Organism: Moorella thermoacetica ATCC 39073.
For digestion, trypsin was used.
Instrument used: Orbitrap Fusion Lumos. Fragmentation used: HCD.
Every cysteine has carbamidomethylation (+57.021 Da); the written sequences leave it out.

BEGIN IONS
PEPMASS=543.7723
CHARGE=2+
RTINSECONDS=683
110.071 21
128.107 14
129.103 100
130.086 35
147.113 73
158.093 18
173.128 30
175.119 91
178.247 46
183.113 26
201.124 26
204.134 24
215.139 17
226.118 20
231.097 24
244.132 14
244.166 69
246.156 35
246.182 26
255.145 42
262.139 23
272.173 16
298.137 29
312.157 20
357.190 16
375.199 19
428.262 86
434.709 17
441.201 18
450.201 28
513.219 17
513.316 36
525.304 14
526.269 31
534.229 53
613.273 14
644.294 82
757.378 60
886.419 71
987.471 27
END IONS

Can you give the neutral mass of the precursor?
Evaluating 2 × (m/z − 1.00728) gives 1085.530 Da.

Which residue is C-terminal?
R, arginine.

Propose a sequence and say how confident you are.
{"VTEITCHAR": "99%"}

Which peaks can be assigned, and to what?
175.12 (y1) | 644.29 (y5) | 886.42 (y7) | 757.38 (y6) | 246.16 (y2) | 173.13 (a2) | 987.47 (y8) | 183.11 (b2-H2O) | 201.12 (b2) | 110.07 (Imm-H) | 312.16 (b3-H2O) | 158.09 (y1-NH3) | 434.71 (y7-H2O^2+)